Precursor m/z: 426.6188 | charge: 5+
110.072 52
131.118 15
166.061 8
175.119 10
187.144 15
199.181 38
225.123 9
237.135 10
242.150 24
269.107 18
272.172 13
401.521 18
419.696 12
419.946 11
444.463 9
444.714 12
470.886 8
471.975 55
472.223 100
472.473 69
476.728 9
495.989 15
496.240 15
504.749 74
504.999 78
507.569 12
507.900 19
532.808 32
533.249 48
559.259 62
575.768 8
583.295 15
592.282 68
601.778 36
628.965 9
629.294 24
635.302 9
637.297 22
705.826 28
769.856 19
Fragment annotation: 110.072 is imm. H; 175.119 is y1; 199.181 is a2; 401.521 is y10³⁺; 470.886 is y12³⁺; 533.249 is y9²⁺; 559.259 is y14³⁺; 592.282 is y15³⁺; 601.778 is y10²⁺; 637.297 is y11²⁺; 705.826 is y12²⁺; 769.856 is y13²⁺
Peptide: LLQVHQHAHGGERPFSC(+57.02)R
Chance of being right: 90%
PTMs: carbamidomethylation on C17
Calculated mass: 2128.0497 Da
Matched intensity: 37%
Bonds covered: 8 of 17
Protein: Zinc finger protein 786 (ZNF786, Q8N393)
Residues: 411-428
Taxon: Homo sapiens
Observed mass: 2128.058 Da

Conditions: The biological source of the sample is Homo sapiens. The sample: strain: U2OS; material: cells; method: Q Exactive HF; fraction: F6. Proteolysis was carried out with trypsin. Tandem mass spectra were obtained by HCD.